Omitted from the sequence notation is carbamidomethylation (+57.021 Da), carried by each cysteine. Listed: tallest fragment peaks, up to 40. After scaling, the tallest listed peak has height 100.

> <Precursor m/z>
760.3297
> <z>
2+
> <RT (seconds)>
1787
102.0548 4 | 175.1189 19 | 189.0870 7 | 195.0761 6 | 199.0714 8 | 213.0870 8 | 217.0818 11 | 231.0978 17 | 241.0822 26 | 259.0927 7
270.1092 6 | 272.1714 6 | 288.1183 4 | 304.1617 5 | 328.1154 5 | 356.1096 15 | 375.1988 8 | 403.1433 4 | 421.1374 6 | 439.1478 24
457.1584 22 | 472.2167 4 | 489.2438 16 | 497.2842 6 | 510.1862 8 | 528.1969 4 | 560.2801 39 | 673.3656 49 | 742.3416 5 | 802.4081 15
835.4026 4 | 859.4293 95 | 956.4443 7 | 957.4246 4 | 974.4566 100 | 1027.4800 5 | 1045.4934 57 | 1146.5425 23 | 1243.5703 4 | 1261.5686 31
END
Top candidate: EEDTADGELANAER, near certain
Chemical formula: C59H94N18O29 | Calculated monoisotopic mass: 1518.6434 Da | Mass error: +0.9 ppm | Explained intensity: 88% | Source protein: ARID/BRIGHT DNA binding domain-containing protein (TGME49_246170, S8ERL9) | Observed mass: 1518.645 Da
Assignments: 102.0548 = a1; 175.1189 = y1; 189.0870 = internal DT-CO; 199.0714 = internal DT-H2O; 217.0818 = internal DT; 231.0978 = a2; 241.0822 = b2-H2O; 259.0927 = b2; 270.1092 = internal DTA-H2O; 288.1183 = internal DTA; 304.1617 = y2; 356.1096 = b3-H2O; 375.1988 = y3; 457.1584 = b4-H2O; 472.2167 = y4-NH3; 489.2438 = y4; 528.1969 = b5-H2O; 560.2801 = y5; 673.3656 = y6; 802.4081 = y7; 859.4293 = y8; 956.4443 = y9-H2O; 957.4246 = y9-NH3; 974.4566 = y9; 1027.4800 = y10-H2O; 1045.4934 = y10; 1146.5425 = y11; 1261.5686 = y12

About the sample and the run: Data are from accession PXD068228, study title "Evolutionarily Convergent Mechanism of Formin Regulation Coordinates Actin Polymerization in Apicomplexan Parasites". Sample species: Toxoplasma gondii ME49. The sample: strain: ME49; extract: in-gel tryptic digest. Protease for the digest: trypsin. Analysis was carried out on Orbitrap Eclipse.